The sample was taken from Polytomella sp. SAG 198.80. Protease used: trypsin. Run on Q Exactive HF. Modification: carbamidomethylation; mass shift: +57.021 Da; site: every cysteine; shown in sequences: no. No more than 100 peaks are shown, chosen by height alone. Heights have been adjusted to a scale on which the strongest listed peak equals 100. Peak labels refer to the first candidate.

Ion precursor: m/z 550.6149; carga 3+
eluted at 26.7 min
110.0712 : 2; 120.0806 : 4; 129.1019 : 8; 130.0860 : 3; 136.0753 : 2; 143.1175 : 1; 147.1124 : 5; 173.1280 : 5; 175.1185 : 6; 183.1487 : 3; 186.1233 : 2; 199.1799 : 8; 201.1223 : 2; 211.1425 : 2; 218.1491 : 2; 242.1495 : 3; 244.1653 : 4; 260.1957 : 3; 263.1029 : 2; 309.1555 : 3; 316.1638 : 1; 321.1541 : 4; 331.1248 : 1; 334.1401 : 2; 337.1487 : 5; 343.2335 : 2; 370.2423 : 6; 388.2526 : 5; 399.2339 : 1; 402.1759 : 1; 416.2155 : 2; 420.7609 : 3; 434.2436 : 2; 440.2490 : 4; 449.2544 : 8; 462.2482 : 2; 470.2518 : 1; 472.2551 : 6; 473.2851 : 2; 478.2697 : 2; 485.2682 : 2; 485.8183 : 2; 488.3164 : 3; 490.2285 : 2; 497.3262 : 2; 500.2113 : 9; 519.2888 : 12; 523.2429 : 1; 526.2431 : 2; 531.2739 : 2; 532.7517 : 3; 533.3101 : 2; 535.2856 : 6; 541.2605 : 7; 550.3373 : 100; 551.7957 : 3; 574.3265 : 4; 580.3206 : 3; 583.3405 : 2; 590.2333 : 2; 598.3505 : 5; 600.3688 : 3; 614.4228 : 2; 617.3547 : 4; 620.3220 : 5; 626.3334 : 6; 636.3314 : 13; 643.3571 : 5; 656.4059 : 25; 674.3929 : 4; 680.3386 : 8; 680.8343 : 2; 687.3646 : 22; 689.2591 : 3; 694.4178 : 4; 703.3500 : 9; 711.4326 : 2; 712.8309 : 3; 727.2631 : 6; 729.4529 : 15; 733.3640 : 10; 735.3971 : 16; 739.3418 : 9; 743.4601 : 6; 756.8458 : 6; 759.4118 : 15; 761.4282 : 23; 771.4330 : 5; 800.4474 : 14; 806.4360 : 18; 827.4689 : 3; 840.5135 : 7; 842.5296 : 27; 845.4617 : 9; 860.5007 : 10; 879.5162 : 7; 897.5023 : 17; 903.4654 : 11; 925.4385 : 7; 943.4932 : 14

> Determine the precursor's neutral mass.
Subtract 1.00728 from the m/z and multiply the result by 3: 1648.823 Da.

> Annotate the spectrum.
y8 at 806.4360, y7 at 735.3971, y9 at 943.4932, y6 at 636.3314, y1-H2O at 129.1019, a2 at 199.1799, y9++ at 472.2551, y5 at 535.2856, y1 at 147.1124, Imm-F at 120.0806, y1-NH3 at 130.0860, Imm-Y at 136.0753, Imm-H at 110.0712, y4 at 478.2697, y2 at 218.1491, y2-NH3 at 201.1223

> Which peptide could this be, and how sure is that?
#1 LIFDAM(ox)HAVTGPYAK, 0.99

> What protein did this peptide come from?
Phosphoglucomutase (A6XGS3, Polytomella parva), residues 104 to 118.

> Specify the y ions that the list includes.
y1, y2, y4, y5, y6, y7, y8 and y9.

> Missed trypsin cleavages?
No missed cleavages.